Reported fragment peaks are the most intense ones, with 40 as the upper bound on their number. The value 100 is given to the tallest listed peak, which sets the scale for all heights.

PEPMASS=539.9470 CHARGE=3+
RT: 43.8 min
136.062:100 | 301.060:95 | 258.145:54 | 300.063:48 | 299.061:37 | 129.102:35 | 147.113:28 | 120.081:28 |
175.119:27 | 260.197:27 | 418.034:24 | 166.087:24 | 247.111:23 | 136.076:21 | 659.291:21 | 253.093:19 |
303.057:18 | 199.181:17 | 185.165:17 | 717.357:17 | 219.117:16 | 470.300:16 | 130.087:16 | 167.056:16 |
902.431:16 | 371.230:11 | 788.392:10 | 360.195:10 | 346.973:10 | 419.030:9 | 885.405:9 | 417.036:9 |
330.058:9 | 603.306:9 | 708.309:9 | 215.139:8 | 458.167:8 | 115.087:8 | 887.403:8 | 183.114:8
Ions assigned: 129.102: y1-H2O, 130.087: y1-NH3, 147.113: y1, 258.145: b3, 260.197: y2, 360.195: internal LVM[+15.9949], 371.230: b4, 458.167: internal NNND, 470.300: b5, 603.306: y5, 717.357: y6, 788.392: y7, 885.405: y8-NH3, 902.431: y8
What it could be:
1. SGLLVM[+15.9949]VNANNNDIK, probability 99%
Molecular formula: C67H116N20O24S
Calculated mass: 1616.8192 Da
Error: -0.0 ppm
Intensity explained: 30%
Bonds covered: 9 of 14
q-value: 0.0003
Order taken from the database: S1-L3, M6-V7, N11-D13

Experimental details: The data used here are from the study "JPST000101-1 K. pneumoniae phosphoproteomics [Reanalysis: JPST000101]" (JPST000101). Sample organism: Klebsiella pneumoniae. Conditions of this sample: extract: phosphopeptide enrichment. The proteins underwent trypsin digestion. Acquired on TripleTOF 5600.